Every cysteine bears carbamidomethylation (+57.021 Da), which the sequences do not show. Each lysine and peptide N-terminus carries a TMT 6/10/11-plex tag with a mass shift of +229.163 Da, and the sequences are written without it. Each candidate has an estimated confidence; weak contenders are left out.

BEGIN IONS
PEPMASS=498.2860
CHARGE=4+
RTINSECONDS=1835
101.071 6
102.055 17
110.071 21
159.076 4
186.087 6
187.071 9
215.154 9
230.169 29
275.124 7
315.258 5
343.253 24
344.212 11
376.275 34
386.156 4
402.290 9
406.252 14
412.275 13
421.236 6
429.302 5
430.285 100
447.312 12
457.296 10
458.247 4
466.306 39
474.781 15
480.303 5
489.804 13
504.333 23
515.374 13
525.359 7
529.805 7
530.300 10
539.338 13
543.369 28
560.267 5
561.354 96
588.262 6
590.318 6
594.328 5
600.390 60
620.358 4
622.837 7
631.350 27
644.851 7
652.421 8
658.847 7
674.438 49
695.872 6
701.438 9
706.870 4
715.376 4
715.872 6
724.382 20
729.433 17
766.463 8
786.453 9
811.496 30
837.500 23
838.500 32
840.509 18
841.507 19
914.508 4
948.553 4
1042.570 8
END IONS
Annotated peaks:
mz,ion
376.275,y1
447.312,y2
504.333,y3
561.354,y4
674.438,y5
811.496,y6
406.252,y6²⁺
948.553,y7
474.781,y7²⁺
631.350,y10²⁺
421.236,y10³⁺
695.872,y11²⁺
724.382,y12²⁺
343.253,b1
430.285,b2
543.369,b3
600.390,b4
729.433,b5
786.453,b6
914.508,b7
1042.570,b8
590.318,b9²⁺
658.847,b10²⁺
429.302,y2-H2O
530.300,y8-NH3²⁺
594.328,y9-NH3²⁺
622.837,y10-NH3²⁺
715.376,y12-H2O²⁺
715.872,y12-NH3²⁺
412.275,b2-H2O
525.359,b3-H2O
706.870,b11-NH3²⁺
315.258,a1
402.290,a2
515.374,a3
701.438,a5
159.076,internal GE-CO
186.087,internal GQ
187.071,internal GE
275.124,internal HH
101.071,imm. Q
102.055,imm. E
110.071,imm. H
230.169,tag ion
First choice: LSIGEGQQHHLGGAK
Reliability: 99%
Modifications: only the fixed ones; Formula: C81[13C]8H146N24[15N]2O25; Calculated monoisotopic mass: 1989.1162 Da; Matched intensity: 77%; Backbone bonds with an ion: 14 of 14; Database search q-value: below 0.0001; Source protein: Fibrinogen C-terminal domain-containing protein (FGG, A0ABI7YZQ5); Location: 429-443

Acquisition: Species of origin: Felis catus. Experimental condition: material: kidney cortex. Enzymatic digestion was performed using trypsin. The instrument was Orbitrap Fusion Lumos.